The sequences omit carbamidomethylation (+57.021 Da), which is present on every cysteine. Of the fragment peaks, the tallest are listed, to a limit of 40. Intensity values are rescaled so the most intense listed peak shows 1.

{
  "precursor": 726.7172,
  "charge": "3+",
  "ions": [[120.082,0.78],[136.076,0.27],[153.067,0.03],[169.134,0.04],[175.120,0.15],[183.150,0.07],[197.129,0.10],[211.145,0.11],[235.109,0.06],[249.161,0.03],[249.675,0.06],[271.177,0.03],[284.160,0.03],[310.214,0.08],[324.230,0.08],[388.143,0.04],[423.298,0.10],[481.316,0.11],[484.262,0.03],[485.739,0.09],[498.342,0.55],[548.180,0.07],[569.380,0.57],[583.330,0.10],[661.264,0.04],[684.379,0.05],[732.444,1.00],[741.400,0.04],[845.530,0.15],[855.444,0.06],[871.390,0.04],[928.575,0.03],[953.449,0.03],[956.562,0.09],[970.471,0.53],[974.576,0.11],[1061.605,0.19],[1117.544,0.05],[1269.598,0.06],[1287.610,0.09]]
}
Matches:
1. VPIICTGNDFST[Formyl]LYAPLIR [80%]
2. VPIICTGNDFS[Formyl]TLYAPLIR [5%]
These differ only in where the modification sits.
Precursor neutral mass: 2177.130 Da
Assigned peaks, assuming the first:
| m/z | ion |
|---|---|
| 732.444 | y6 |
| 120.082 | imm. F |
| 569.380 | y5 |
| 498.342 | y4 |
| 970.471 | b9 |
| 136.076 | imm. Y |
| 1061.605 | y9 |
| 175.120 | y1 |
| 845.530 | y7 |
| 974.576 | y8 |
| 481.316 | y4-NH3 |
| 211.145 | internal PI |
| 423.298 | b4 |
| 583.330 | b5 |
| 197.129 | b2 |
| 956.562 | y8-H2O |
| 310.214 | b3 |
| 324.230 | internal PII |
| 183.150 | internal PI-CO |
| 235.109 | internal FS |
| 855.444 | b8 |
| 249.675 | y4²⁺ |
| 684.379 | b6 |
| 1117.544 | b10 |
| 169.134 | a2 |
| 741.400 | b7 |
| 271.177 | y2-NH3 |
| 484.262 | internal PIIC |
| 953.449 | b9-NH3 |

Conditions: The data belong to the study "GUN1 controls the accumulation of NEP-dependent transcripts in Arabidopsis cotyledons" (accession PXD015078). Biological source: Arabidopsis thaliana. Proteins were digested with trypsin. Data were collected on Q Exactive.